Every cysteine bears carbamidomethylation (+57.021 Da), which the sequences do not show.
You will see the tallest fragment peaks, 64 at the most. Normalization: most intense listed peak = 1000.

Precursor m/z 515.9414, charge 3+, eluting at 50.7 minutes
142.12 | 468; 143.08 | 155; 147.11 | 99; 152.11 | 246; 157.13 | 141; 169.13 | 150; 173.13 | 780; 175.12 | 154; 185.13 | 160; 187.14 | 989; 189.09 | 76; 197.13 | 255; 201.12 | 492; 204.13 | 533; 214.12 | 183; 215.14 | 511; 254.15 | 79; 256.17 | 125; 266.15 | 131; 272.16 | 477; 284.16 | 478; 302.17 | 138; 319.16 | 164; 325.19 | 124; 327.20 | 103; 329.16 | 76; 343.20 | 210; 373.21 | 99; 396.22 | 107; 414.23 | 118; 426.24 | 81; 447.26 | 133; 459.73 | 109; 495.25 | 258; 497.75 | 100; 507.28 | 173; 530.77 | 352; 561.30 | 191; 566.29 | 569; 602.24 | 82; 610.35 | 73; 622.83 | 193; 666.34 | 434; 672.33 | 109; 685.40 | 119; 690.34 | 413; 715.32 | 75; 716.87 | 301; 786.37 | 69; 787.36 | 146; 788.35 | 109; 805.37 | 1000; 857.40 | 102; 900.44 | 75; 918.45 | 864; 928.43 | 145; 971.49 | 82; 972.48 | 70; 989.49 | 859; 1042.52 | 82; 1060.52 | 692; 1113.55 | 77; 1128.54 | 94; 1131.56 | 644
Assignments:
y1	147.11
y2	204.13
y3	319.16
y4	447.26
y5	561.30
y6	690.34
y7	805.37
y8	918.45
y8²⁺	459.73
y9	989.49
y9²⁺	495.25
y10	1060.52
y10²⁺	530.77
y11	1131.56
y11²⁺	566.29
y12²⁺	622.83
y13²⁺	666.34
y14²⁺	716.87
b2	215.14
b3	302.17
y6-H2O	672.33
y7-H2O	787.36
y8-H2O	900.44
y10-H2O	1042.52
y11-H2O	1113.55
b2-H2O	197.13
b3-H2O	284.16
b7-H2O	610.35
a2	187.14
int AA	143.08
int LA-CO	157.13
int SL-CO	173.13
int LA	185.13
int TS	189.09
int SL	201.12
int AAA	214.12
int SLA-H2O	254.15
int LAA	256.17
int SLA	272.16
int LAAA	327.20
int SLAA	343.20
int TSLA	373.21
Hits:
- LTSLAAALDENKDGK: high
Mods: none; Formula: C65H112N18O25; Calculated monoisotopic mass: 1544.8046 Da; Precursor mass error: -1.4 ppm; Matched intensity: 83%; Cleavages seen: 14 of 14; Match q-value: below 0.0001; Protein: Mitochondrial proton/calcium exchanger protein (LETM1, O95202); Protein's organism: Homo sapiens; Observed mass: 1544.802 Da; Residues the ladder does not order: none

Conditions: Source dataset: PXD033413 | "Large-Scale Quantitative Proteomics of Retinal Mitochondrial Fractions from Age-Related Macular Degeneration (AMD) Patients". The specimen is from Homo sapiens. Experimental condition: material: retinal pigment epithelium, organelle-enriched fraction; clinical group: early AMD (Minnesota Grading System stage 2). Digestion of the proteins employed trypsin. Instrument = Orbitrap Fusion Lumos.